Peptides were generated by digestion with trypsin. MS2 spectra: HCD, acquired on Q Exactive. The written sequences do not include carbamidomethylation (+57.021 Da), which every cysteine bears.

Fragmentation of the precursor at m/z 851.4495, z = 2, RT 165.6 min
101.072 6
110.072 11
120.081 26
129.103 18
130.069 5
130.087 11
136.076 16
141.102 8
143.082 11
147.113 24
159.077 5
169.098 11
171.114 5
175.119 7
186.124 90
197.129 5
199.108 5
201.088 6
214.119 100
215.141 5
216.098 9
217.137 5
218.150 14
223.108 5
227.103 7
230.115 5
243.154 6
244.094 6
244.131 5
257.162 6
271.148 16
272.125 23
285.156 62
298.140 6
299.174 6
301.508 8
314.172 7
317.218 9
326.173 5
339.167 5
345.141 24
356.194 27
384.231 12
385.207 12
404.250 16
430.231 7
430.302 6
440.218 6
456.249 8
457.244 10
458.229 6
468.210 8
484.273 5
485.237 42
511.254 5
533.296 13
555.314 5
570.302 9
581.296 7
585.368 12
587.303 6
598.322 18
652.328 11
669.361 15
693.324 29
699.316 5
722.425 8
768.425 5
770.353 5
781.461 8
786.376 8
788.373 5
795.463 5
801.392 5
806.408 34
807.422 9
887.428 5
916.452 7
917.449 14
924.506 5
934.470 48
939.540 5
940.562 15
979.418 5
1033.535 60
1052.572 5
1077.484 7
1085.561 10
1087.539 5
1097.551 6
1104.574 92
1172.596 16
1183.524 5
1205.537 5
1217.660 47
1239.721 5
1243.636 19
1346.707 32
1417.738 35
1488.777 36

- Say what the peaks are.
  101.072 [Q immonium] | 129.103 [y(1)-H2O] | 130.087 [y(1)-NH3] | 143.082 [int AA] | 147.113 [y(1)] | 171.114 [int VA] | 186.124 [a(2)] | 201.088 [int AE] | 214.119 [b(2)] | 218.150 [y(2)] | 257.162 [a(3)] | 272.125 [int AAE] | 285.156 [b(3)] | 299.174 [int AVQ] | 314.172 [int AEI] | 317.218 [y(3)] | 339.167 [b(4)-NH3] | 356.194 [b(4)] | 385.207 [int AAEI] | 404.250 [y(4)] | 457.244 [a(5)] | 468.210 [b(5)-NH3] | 485.237 [b(5)] | 533.296 [y(5)] | 581.296 [b(6)-NH3] | 598.322 [b(6)] | 652.328 [b(7)-NH3] | 669.361 [b(7)] | 693.324 [y(6)] | 768.425 [b(8)] | 806.408 [y(7)] | 916.452 [y(8)-H2O] | 917.449 [y(8)-NH3] | 934.470 [y(8)] | 1033.535 [y(9)] | 1087.539 [y(10)-NH3] | 1104.574 [y(10)] | 1217.660 [y(11)] | 1346.707 [y(12)] | 1417.738 [y(13)] | 1488.777 [y(14)]

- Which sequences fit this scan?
  NVAAEIAVQLCESVAK
Certainty: very strong